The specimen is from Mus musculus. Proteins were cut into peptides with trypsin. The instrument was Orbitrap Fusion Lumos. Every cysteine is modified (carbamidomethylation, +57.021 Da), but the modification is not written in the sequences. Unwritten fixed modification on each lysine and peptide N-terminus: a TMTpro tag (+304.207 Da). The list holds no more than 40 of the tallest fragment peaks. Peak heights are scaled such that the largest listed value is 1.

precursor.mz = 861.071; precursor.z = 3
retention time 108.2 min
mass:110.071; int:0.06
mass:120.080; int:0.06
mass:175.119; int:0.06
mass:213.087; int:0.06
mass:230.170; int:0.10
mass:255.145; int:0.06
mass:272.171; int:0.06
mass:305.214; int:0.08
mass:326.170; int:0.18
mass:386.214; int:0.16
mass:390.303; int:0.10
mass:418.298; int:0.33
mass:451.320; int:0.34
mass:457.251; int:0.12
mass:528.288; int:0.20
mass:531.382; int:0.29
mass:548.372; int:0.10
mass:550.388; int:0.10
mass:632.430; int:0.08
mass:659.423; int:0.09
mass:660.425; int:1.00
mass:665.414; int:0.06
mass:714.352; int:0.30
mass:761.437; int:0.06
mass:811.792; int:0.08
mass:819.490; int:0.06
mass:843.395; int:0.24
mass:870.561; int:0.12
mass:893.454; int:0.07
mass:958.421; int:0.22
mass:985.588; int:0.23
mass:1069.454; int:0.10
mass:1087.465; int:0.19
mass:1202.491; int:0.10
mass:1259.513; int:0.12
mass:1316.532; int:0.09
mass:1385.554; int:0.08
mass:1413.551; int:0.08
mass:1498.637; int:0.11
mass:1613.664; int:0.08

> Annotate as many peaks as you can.
y1 (175.119), y2-NH3 (255.145), y2 (272.171), tag ion (305.214), int PLD (326.170), y4 (386.214), a1 (390.303), b1 (418.298), y5 (457.251), y6 (528.288), b2 (531.382), a3 (632.430), b3 (660.425), y8 (714.352), y9 (843.395), b5 (870.561), y10 (958.421), b6 (985.588), y11-H2O (1069.454), y11 (1087.465), y12 (1202.491), y13 (1259.513), y14 (1316.532), y15-H3PO4 (1385.554), y16-H3PO4 (1498.637), y17-H3PO4 (1613.664)

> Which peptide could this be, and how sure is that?
LLEPLDLS(ph)GGDEDEGEAAGGPR
ID confidence: 0.99

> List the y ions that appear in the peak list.
y1, y2, y4, y5, y6, y8, y9, y10, y11, y12, y13 and y14.

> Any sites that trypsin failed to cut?
Zero missed sites.

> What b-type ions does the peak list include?
b1, b2, b3, b5 and b6.

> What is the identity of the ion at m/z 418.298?
The ion at m/z 418.298 is b1, corresponding to the first residue (L), charge 1+.